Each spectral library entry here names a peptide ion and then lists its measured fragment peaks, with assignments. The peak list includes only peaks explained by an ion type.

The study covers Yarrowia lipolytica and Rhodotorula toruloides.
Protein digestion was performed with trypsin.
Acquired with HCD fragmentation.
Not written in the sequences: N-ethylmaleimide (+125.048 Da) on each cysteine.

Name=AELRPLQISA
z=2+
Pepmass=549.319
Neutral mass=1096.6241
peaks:
159.076|4.1 "y2-18"
173.091|8.5 "a2"
173.128|5.3 "internal IS-28"
177.086|49.5 "y2"
183.148|2.6 "internal PL-28"
201.086|10.7 "b2"
201.122|11.7 "internal IS"
211.143|2.7 "internal PL"
290.170|6.0 "y3"
314.172|1.4 "b3"
329.181|1.2 "internal QIS"
339.202|4.3 "internal PLQ"
395.733|1.5 "b7-18^2"
396.223|1.2 "b7-17^2"
404.737|47.2 "b7^2"
452.766|1.5 "b8-17^2"
461.279|16.5 "b8^2"
470.272|13.2 "b4"
495.790|3.5 "b9-18^2"
496.285|2.5 "b9-17^2"
504.795|16.5 "b9^2"
540.312|3.5 "p-18^2"
628.366|1.6 "y6"
652.413|2.7 "a6"
680.408|15.9 "b6"
780.471|4.9 "a7"
784.466|2.9 "y7"
808.468|100.0 "b7"
893.556|25.8 "a8"
897.552|6.1 "y8"
904.522|2.4 "b8-17"
921.551|53.2 "b8"
1008.582|1.7 "b9"
$$$$
How sure: confident, 99%

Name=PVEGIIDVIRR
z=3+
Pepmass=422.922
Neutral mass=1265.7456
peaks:
169.133|35.4 "a2"
175.118|6.2 "y1"
187.070|2.0 "internal EG"
197.128|11.1 "b2"
272.190|18.6 "y4^2"
300.154|2.4 "internal EGI"
326.172|1.9 "b3"
329.703|2.3 "y5^2"
386.245|3.4 "y6^2"
442.784|1.9 "y7^2"
471.298|34.3 "y8^2"
526.348|2.4 "y4-17"
526.813|18.1 "y9-18^2"
535.819|100.0 "y9^2"
543.373|4.6 "y4"
585.354|70.3 "y10^2"
641.377|5.9 "y5-17"
658.404|2.7 "y5"
754.453|5.1 "y6-17"
771.487|2.4 "y6"
$$$$
How sure: confident, 99%